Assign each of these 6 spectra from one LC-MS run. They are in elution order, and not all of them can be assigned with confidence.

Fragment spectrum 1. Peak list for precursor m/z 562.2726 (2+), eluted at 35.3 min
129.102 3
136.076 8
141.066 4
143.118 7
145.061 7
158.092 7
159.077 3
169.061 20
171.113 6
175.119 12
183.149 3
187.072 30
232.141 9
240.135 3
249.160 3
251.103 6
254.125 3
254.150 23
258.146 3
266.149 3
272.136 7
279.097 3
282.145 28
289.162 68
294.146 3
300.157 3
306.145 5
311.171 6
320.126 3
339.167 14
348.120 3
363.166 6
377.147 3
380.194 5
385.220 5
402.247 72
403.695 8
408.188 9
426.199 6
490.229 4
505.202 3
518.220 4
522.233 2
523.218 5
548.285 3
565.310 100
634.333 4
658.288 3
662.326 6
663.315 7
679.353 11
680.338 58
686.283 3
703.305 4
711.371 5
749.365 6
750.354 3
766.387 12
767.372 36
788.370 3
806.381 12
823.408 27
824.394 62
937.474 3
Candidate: EGLGSN[Deamidated]YLGGR
How sure: 0.99
Peak identities: [(175.119, "y1"), (232.141, "y2"), (289.162, "y3"), (402.247, "y4"), (565.310, "y5"), (680.338, "y6"), (767.372, "y7"), (824.394, "y8"), (937.474, "y9"), (187.072, "b2"), (300.157, "b3"), (158.092, "y1-NH3"), (272.136, "y3-NH3"), (385.220, "y4-NH3"), (548.285, "y5-NH3"), (663.315, "y6-NH3"), (749.365, "y7-H2O"), (806.381, "y8-H2O"), (403.695, "y8-H2O++"), (169.061, "b2-H2O"), (282.145, "b3-H2O"), (339.167, "b4-H2O"), (426.199, "b5-H2O"), (159.077, "a2"), (143.118, "internal GL-CO"), (145.061, "internal GS"), (171.113, "internal GL"), (240.135, "internal LGS-H2O"), (251.103, "internal N[Deamidated]Y-CO"), (258.146, "internal LGS"), (279.097, "internal N[Deamidated]Y"), (136.076, "Y immonium")]

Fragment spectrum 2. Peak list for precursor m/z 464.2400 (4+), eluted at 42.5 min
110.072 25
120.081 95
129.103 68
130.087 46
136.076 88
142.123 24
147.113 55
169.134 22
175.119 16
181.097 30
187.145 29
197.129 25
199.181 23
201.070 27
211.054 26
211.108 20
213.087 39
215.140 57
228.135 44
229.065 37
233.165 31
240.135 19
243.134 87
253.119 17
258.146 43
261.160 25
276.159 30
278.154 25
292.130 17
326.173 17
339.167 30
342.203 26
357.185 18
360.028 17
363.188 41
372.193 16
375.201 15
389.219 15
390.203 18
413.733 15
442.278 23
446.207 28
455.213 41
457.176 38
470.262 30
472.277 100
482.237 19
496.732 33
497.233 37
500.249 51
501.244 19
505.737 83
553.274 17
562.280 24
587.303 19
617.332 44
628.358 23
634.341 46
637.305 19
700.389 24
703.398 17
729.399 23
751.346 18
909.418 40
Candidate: LEVQFIITGTNHHSEK isolated at M+1
How sure: 0.65
Close rivals: LEVQ[Deamidated]FIITGTNHHSEK, 0.25
The extra dalton could be deamidation or an isotope peak.
Peak identities, taking the likeliest candidate: [(147.113, "y1"), (276.159, "y2"), (363.188, "y3"), (500.249, "y4"), (637.305, "y5"), (751.346, "y6"), (909.418, "y8"), (455.213, "y8++"), (505.737, "y9++"), (562.280, "y10++"), (243.134, "b2"), (342.203, "b3"), (470.262, "b4"), (617.332, "b5"), (129.103, "y1-H2O"), (130.087, "y1-NH3"), (258.146, "y2-H2O"), (482.237, "y4-H2O"), (446.207, "y8-H2O++"), (496.732, "y9-H2O++"), (553.274, "y10-H2O++"), (215.140, "a2"), (228.135, "internal VQ"), (233.165, "internal FI-CO"), (261.160, "internal FI"), (375.201, "internal VQF"), (389.219, "internal QFI"), (110.072, "H immonium"), (120.081, "F immonium"), (497.233, "y9-H2O++ 13C")]

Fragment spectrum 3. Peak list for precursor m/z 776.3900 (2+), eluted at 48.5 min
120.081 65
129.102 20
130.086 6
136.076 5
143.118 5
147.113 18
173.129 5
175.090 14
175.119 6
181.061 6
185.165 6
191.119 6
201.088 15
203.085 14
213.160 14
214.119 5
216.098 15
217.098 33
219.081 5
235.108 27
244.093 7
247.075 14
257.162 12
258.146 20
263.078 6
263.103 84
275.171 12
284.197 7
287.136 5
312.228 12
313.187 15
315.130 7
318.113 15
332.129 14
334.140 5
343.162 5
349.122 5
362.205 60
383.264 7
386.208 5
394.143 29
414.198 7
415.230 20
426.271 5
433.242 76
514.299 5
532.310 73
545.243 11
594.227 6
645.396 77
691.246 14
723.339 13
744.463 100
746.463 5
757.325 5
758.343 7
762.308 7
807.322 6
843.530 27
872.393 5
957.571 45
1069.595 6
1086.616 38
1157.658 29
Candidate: FDMAENVVIVASQK isolated at M+1
How sure: 0.90
Peak identities: [(147.113, "y1"), (275.171, "y2"), (362.205, "y3"), (433.242, "y4"), (532.310, "y5"), (645.396, "y6"), (744.463, "y7"), (843.530, "y8"), (957.571, "y9"), (1086.616, "y10"), (1157.658, "y11"), (263.103, "b2"), (394.143, "b3"), (594.227, "b5"), (129.102, "y1-H2O"), (130.086, "y1-NH3"), (257.162, "y2-H2O"), (258.146, "y2-NH3"), (415.230, "y4-H2O"), (514.299, "y5-H2O"), (1069.595, "y10-NH3"), (691.246, "b6-NH3"), (235.108, "a2"), (175.090, "internal MA-CO"), (185.165, "internal VI-CO"), (201.088, "internal AE"), (203.085, "internal MA"), (213.160, "internal VI"), (214.119, "internal NV"), (216.098, "internal SQ"), (219.081, "internal DM-CO"), (244.093, "internal EN"), (247.075, "internal DM"), (284.197, "internal IVA"), (287.136, "internal ASQ"), (312.228, "internal VVI"), (313.187, "internal NVV"), (315.130, "internal AEN"), (318.113, "internal DMA"), (332.129, "internal MAE"), (343.162, "internal ENV"), (383.264, "internal VIVA"), (414.198, "internal AENV"), (426.271, "internal NVVI"), (120.081, "F immonium")]

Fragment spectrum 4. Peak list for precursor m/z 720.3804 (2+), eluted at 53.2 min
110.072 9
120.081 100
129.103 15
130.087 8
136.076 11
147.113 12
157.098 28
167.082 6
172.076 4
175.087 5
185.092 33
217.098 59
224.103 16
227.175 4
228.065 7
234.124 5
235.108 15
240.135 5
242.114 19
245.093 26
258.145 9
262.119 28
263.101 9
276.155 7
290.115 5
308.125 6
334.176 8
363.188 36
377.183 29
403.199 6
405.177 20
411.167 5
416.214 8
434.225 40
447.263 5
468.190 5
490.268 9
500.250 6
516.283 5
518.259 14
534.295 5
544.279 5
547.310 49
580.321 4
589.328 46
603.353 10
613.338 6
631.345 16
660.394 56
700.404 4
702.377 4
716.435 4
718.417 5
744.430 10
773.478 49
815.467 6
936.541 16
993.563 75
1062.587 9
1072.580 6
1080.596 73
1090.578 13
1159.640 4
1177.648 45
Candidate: FNPSGYLLLASEK isolated at M+1
How sure: 0.90
Peak identities: [(147.113, "y1"), (276.155, "y2"), (363.188, "y3"), (434.225, "y4"), (547.310, "y5"), (660.394, "y6"), (773.478, "y7"), (936.541, "y8"), (993.563, "y9"), (1080.596, "y10"), (1177.648, "y11"), (589.328, "y11++"), (262.119, "b2"), (129.103, "y1-H2O"), (130.087, "y1-NH3"), (258.145, "y2-H2O"), (416.214, "y4-H2O"), (1062.587, "y10-H2O"), (1159.640, "y11-H2O"), (580.321, "y11-H2O++"), (245.093, "b2-NH3"), (234.124, "a2"), (157.098, "internal PS-CO"), (167.082, "internal PS-H2O"), (185.092, "internal PS"), (224.103, "internal PSG-H2O"), (227.175, "internal LL"), (242.114, "internal PSG"), (290.115, "internal SGY-H2O"), (308.125, "internal SGY"), (334.176, "internal GYL"), (405.177, "internal PSGY"), (447.263, "internal GYLL"), (518.259, "internal PSGYL"), (631.345, "internal PSGYLL"), (120.081, "F immonium"), (136.076, "Y immonium")]

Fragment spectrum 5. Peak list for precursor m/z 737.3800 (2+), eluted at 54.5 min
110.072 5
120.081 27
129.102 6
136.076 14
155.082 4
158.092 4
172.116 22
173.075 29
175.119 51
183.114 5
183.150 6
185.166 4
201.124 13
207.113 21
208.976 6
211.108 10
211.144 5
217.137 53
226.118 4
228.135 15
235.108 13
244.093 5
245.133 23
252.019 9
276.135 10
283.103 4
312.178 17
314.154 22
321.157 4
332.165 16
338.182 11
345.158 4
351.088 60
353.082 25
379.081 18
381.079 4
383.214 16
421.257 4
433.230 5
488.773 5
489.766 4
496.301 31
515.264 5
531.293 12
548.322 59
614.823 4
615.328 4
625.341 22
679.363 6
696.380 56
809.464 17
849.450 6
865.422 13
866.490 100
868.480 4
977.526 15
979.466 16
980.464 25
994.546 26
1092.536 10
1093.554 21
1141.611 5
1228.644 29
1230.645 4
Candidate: MLSFQGLAELAHR isolated at M+1
How sure: 0.90
Peak identities: [(175.119, "y1"), (312.178, "y2"), (383.214, "y3"), (496.301, "y4"), (625.341, "y5"), (696.380, "y6"), (809.464, "y7"), (866.490, "y8"), (994.546, "y9"), (1141.611, "y10"), (1228.644, "y11"), (614.823, "y11++"), (245.133, "b2"), (332.165, "b3"), (158.092, "y1-NH3"), (977.526, "y9-NH3"), (488.773, "y9-H2O++"), (314.154, "b3-H2O"), (217.137, "a2"), (183.114, "internal LS-H2O"), (201.124, "internal LS"), (207.113, "internal SF-CO"), (235.108, "internal SF"), (276.135, "internal FQ"), (110.072, "H immonium"), (120.081, "F immonium"), (615.328, "y11++ 13C")]

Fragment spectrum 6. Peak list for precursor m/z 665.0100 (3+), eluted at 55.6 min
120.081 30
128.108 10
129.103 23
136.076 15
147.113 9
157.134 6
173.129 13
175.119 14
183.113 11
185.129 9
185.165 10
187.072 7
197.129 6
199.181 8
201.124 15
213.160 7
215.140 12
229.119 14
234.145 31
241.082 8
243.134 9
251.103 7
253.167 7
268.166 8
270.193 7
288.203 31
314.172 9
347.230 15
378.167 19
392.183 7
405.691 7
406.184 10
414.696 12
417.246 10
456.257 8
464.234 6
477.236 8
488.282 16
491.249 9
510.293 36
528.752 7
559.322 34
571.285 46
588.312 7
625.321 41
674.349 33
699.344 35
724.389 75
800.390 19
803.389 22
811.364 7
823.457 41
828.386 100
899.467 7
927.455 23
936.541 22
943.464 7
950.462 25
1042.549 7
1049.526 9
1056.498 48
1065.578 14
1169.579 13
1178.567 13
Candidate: LRGEDQEVELVVDYISK isolated at M+1
How sure: 0.90
Peak identities: [(147.113, "y1"), (234.145, "y2"), (347.230, "y3"), (510.293, "y4"), (625.321, "y5"), (724.389, "y6"), (823.457, "y7"), (936.541, "y8"), (1065.578, "y9"), (270.193, "b2"), (456.257, "b4"), (571.285, "b5"), (699.344, "b6"), (828.386, "b7"), (414.696, "b7++"), (927.455, "b8"), (464.234, "b8++"), (1056.498, "b9"), (528.752, "b9++"), (1169.579, "b10"), (129.103, "y1-H2O"), (253.167, "b2-NH3"), (811.364, "b7-NH3"), (405.691, "b7-H2O++"), (406.184, "b7-NH3++"), (800.390, "a7"), (173.129, "internal IS-CO"), (183.113, "internal IS-H2O"), (185.165, "internal LV-CO"), (187.072, "internal GE"), (201.124, "internal IS"), (213.160, "internal LV"), (215.140, "internal EL-CO"), (229.119, "internal EV"), (243.134, "internal EL"), (314.172, "internal VVD"), (378.167, "internal VDY"), (392.183, "internal DYI"), (477.236, "internal VVDY"), (491.249, "internal VDYI"), (136.076, "Y immonium")]

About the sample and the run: The specimen is from Homo sapiens. Digestion protease: trypsin. The technique used to fragment the peptides was HCD.